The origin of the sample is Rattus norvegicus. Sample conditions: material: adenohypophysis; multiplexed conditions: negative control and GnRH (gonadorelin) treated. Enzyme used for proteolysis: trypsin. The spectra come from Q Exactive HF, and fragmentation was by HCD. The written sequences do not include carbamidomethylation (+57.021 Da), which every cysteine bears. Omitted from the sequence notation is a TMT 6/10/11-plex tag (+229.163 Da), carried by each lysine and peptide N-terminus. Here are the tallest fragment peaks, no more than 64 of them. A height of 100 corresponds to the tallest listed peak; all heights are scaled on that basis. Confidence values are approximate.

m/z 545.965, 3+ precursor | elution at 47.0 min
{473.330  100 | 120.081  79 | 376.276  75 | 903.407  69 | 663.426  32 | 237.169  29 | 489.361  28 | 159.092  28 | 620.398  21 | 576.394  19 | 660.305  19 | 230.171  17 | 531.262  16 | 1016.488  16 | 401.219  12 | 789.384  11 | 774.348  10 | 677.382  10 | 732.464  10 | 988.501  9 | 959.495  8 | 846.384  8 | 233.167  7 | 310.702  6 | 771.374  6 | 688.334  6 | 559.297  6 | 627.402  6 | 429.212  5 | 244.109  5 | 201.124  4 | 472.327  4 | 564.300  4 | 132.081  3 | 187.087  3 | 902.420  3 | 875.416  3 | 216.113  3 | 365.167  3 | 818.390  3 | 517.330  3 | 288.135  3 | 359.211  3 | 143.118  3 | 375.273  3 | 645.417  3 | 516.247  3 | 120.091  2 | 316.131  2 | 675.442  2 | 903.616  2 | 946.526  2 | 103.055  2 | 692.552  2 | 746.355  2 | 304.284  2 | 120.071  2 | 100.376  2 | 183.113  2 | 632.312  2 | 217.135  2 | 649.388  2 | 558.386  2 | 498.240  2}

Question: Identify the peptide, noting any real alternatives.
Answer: EGDEWGIFPK (firm)

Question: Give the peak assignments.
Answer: [(376.276, "y1"), (473.330, "y2"), (237.169, "y2 2+"), (620.398, "y3"), (310.702, "y3 2+"), (359.211, "b1"), (531.262, "b3"), (660.305, "b4"), (846.384, "b5"), (903.407, "b6"), (1016.488, "b7"), (632.312, "a4"), (818.390, "a5"), (875.416, "a6"), (988.501, "a7"), (216.113, "int. WG-CO"), (244.109, "int. WG"), (288.135, "int. EW-CO"), (316.131, "int. EW"), (120.081, "Imm-F"), (159.092, "Imm-W"), (230.171, "cleaved tag")]
Further peaks fit a co-eluting peptide: DVDETIGWIK (3+, m/z 545.31): y2 489.361, b3 559.297, y3 675.442, b4 688.334, y4 732.464, b5 789.384, b7 959.495